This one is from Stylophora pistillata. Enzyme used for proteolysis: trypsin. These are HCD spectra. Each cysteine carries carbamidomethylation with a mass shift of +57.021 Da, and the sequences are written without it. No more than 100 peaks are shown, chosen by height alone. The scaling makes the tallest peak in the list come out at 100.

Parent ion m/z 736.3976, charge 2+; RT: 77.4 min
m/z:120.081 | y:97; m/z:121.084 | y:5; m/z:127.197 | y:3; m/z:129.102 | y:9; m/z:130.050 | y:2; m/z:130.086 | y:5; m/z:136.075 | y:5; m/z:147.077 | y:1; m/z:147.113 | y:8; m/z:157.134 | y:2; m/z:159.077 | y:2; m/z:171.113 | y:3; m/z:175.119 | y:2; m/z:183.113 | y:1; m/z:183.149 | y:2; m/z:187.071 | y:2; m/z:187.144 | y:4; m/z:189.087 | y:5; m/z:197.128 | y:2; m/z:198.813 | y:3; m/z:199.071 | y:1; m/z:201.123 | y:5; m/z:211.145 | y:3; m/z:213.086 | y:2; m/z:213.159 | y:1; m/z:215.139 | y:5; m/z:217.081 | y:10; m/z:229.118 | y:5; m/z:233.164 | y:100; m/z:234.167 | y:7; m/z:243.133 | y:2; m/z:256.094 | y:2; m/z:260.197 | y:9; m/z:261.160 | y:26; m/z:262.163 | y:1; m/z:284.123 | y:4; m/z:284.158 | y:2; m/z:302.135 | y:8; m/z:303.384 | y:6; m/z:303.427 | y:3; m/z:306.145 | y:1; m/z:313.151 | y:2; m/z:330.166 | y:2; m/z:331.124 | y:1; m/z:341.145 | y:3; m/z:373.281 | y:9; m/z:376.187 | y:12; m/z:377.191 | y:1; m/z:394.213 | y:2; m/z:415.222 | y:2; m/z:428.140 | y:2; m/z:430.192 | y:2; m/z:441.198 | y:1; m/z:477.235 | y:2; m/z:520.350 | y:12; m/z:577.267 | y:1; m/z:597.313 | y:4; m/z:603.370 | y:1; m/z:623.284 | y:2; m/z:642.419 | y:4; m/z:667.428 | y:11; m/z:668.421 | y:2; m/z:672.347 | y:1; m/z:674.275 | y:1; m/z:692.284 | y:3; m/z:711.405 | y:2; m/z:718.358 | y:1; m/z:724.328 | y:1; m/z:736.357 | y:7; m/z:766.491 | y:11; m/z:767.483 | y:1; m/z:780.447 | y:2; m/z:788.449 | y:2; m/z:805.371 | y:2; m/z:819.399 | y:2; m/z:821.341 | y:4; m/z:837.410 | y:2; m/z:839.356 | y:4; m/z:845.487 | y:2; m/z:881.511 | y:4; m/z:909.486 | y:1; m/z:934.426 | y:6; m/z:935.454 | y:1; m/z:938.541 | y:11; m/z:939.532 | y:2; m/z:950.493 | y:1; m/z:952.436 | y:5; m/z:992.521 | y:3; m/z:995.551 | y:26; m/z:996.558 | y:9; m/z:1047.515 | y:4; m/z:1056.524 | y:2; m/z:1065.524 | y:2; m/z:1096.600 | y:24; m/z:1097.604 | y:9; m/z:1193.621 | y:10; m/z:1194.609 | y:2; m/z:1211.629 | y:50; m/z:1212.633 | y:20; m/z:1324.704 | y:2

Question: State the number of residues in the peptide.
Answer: 13 residues long.

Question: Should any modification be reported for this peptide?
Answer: No, none to report.

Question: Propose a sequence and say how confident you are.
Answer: FLDTGGDVFFLLK (0.99)

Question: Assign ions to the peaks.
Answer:
120.081  immonium F
121.084  immonium F M+1
129.102  y1-H2O
130.086  y1-NH3
147.113  y1
159.077  TG internal
189.087  DT-CO internal
199.071  DT-H2O internal
201.123  LD-CO internal
217.081  DT internal
229.118  LD internal
233.164  a2
234.167  a2 M+1
260.197  y2
261.160  b2
262.163  b2 M+1
330.166  LDT internal
331.124  DTGG internal
373.281  y3
376.187  b3
377.191  b3 M+1
394.213  VFF internal
477.235  b4
520.350  y4
597.313  y11-H2O++
766.491  y6
805.371  b8
881.511  y7
934.426  b9-H2O
938.541  y8
952.436  b9
995.551  y9
996.558  y9 M+1
1096.600  y10
1097.604  y10 M+1
1193.621  y11-H2O
1194.609  y11-NH3
1211.629  y11
1212.633  y11 M+1
1324.704  y12